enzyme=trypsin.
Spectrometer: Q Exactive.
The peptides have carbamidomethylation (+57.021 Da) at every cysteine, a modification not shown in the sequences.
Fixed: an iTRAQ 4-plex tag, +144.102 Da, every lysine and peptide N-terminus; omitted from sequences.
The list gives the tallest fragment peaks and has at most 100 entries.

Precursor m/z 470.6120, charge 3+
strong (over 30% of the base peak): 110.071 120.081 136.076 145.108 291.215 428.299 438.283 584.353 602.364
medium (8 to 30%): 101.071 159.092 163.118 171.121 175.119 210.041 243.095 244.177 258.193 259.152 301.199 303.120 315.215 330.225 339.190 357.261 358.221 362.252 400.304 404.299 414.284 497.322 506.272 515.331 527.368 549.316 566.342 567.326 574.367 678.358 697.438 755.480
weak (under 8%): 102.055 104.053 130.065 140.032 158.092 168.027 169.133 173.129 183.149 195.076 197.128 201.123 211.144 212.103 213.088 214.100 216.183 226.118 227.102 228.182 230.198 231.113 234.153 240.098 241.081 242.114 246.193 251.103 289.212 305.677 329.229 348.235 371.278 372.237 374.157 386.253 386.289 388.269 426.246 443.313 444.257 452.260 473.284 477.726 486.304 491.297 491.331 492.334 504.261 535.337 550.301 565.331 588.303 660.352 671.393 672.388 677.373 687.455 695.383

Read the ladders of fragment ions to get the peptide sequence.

Precursor neutral mass is 1408.814 Da (m/z 470.6120, charge state 3+).

y fragments, read from the C-terminus, starting with one water and one proton (19.018):
y1 291.215: +272.197 = K(+144.10)
y2 438.283: +147.068 = F
y3 567.326: +129.043 = E
y4 695.383: +128.057 = Q
Last y ion to whole peptide (MH+): 714.44 = a gap, left open

Stepping through the b ions from the N-terminus, beginning from a proton (1.007):
b1 258.193: +257.186 = L/I with the terminal +144.10
b2 315.215: +57.022 = G
b3 428.299: +113.084 = L/I
b4 515.331: +87.032 = S
b5 602.364: +87.033 = S

Across the two ladders, b 602.364 to the complement of y 695.383: 113.08 = L/I

LGISSLQEFK matches; calculated mass 1408.817 Da. The ladders do not distinguish L from I.

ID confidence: 0.99
Peak assignments: 291.22 [y1] | 438.28 [y2] | 584.35 [b5-H2O] | 120.08 [imm(F)] | 428.30 [b3] | 145.11 [cleaved tag] | 602.36 [b5] | 678.36 [y4-NH3] | 400.30 [a3] | 258.19 [b1] | 497.32 [b4-H2O] | 567.33 [y3] | 549.32 [y3-H2O] | 315.22 [b2] | 515.33 [b4] | 339.19 [y4-H2O²⁺] | 101.07 [imm(Q)] | 574.37 [a5] | 697.44 [b6-H2O] | 230.20 [a1] | 695.38 [y4] | 102.06 [imm(E)] | 173.13 [IS-CO internal] | 201.12 [IS internal] | 550.30 [y3-NH3] | 677.37 [y4-H2O]